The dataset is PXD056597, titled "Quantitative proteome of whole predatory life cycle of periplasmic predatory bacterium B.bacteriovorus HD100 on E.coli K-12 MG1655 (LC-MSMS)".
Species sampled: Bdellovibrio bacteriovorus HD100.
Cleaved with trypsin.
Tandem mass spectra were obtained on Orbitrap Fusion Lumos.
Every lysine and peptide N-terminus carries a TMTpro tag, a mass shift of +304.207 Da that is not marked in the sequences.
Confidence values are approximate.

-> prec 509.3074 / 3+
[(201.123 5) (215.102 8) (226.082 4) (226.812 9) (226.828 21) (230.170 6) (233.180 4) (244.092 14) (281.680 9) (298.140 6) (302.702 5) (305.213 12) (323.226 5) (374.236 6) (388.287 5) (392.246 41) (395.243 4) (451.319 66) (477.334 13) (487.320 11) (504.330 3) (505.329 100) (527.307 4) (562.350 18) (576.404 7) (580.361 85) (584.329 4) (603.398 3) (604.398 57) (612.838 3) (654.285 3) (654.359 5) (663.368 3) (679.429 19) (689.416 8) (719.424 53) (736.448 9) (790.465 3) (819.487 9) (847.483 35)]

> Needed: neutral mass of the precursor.
1524.900 Da, obtained as 3 × (m/z − 1.00728).

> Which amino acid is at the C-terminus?
Lysine (K).

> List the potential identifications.
- SIVDQVEK [0.99]

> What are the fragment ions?
505.329,b(2)
580.361,y(2)
451.319,y(1)
604.398,b(3)
719.424,b(4)
392.246,b(1)
847.483,b(5)
679.429,y(3)
562.350,y(2)-H2O
244.092,internal-DQ
477.334,a(2)
305.213,tag ion
487.320,b(2)-H2O
819.487,a(5)
281.680,y(2)-H2O²⁺
215.102,internal-VD
576.404,a(3)
395.243,y(4)-H2O²⁺
790.465,y(4)-NH3

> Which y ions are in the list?
y1, y2 and y3.

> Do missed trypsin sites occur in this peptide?
No, none.

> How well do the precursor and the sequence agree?
m/z calculated: 509.3076. Resulting error: -0.3 ppm.